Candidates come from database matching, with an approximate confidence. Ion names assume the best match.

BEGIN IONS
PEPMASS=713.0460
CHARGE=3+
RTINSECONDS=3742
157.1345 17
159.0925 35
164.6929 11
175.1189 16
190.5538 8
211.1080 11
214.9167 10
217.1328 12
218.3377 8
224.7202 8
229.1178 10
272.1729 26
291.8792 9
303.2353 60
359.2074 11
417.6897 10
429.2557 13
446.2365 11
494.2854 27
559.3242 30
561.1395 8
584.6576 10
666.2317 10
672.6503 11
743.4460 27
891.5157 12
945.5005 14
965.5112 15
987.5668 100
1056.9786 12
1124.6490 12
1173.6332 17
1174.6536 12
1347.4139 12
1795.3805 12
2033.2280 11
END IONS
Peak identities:
mz,ion
175.12,y1
272.17,y2
359.21,y3
446.24,y4
559.32,y5
743.45,y6
987.57,y8
494.29,y8^2
1173.63,y9
417.69,b7-NH3^2
159.09,imm. W
Interpretation: FKEANNFLWPFK[+56.0262]LSSPR (confidence 0.90)
Explained intensity: 49%
Backbone bonds with an ion: 8 of 16
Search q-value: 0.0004
Protein match: Large ribosomal subunit protein uL30 (RPL7, P18124)
Observed mass: 2136.116 Da
Residues whose order the peaks leave open: F1-L8, P10-F11

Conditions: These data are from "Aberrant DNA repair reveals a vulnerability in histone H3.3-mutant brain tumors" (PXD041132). Sampled organism(s): Homo sapiens. Conditions of this sample: run type: blank. The protease used was trypsin. The measurements used Q Exactive HF as the mass spectrometer and HCD for fragmentation.